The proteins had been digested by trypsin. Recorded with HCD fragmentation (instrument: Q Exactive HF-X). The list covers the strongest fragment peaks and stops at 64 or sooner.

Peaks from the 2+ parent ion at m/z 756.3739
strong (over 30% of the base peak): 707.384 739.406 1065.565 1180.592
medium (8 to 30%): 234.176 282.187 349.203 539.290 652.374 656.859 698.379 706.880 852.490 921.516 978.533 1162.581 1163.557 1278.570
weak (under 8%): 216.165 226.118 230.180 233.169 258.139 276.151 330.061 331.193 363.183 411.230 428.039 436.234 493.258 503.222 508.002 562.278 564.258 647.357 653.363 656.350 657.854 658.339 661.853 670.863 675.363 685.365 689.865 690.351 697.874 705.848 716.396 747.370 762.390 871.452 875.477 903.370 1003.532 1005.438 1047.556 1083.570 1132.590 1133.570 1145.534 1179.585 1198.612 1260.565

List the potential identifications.
#1 TK[+4.0251]DSGS[+79.9663]ISLQETR[+6.0201] (0.99)

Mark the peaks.
216.165 is b2-H2O, 234.176 is b2, 282.187 is y2, 331.193 is b3-H2O, 349.203 is b3, 411.230 is y3, 436.234 is b4, 493.258 is b5, 539.290 is y4, 562.278 is b6-H3PO4, 652.374 is y5, 656.859 is y12-H3PO4²⁺, 675.363 is b7-H3PO4, 705.848 is y12²⁺, 707.384 is precursor-H3PO4²⁺, 739.406 is y6, 747.370 is precursor-H2O²⁺, 762.390 is b8-H3PO4, 852.490 is y7, 875.477 is b9-H3PO4, 921.516 is y8-H3PO4, 978.533 is y9-H3PO4, 1003.532 is b10-H3PO4, 1065.565 is y10-H3PO4, 1132.590 is b11-H3PO4, 1145.534 is y10-H2O, 1180.592 is y11-H3PO4, 1260.565 is y11-H2O, 1278.570 is y11

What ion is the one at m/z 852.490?
The identity of the m/z 852.490 peak is y7: the last 7 residues (ISLQETR), charge 1+.

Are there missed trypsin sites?
Zero missed sites.